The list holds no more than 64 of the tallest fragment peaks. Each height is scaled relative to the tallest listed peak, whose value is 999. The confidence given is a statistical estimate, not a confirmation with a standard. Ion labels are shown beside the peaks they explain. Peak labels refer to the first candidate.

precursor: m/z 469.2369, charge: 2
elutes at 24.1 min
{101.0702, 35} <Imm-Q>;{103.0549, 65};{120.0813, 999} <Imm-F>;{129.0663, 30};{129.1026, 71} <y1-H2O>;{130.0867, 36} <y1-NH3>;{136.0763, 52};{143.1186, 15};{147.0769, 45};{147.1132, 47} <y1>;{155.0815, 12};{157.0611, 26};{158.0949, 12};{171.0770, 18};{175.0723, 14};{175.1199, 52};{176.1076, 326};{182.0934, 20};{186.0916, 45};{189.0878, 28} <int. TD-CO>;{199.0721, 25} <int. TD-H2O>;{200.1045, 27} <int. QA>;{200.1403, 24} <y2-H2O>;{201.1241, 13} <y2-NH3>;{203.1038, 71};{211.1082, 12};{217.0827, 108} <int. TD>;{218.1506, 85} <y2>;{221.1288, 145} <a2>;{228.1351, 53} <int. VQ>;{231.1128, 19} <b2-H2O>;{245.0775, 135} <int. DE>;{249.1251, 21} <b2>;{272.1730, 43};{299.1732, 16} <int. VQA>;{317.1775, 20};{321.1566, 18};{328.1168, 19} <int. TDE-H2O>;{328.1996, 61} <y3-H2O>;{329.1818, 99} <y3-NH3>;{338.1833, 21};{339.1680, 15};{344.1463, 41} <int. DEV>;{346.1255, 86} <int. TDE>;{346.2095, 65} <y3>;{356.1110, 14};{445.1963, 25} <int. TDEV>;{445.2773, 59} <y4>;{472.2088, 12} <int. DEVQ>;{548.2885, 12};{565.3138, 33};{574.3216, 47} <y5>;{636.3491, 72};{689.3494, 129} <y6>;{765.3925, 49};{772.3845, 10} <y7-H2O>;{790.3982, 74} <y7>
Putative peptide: FTDEVQAK
Confidence: 99%
PTMs: none
Calculated monoisotopic mass: 936.4553 Da
Explained intensity: 70%
Bond coverage: 7 of 7
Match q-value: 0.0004
Observed mass: 936.459 Da
Residues the ladder does not order: none

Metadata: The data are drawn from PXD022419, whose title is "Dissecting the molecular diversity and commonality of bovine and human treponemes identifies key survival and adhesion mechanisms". Sample details: organism: Treponema sp. T19; material: cell pellet. The protease used was trypsin. Spectra were acquired on Q Exactive.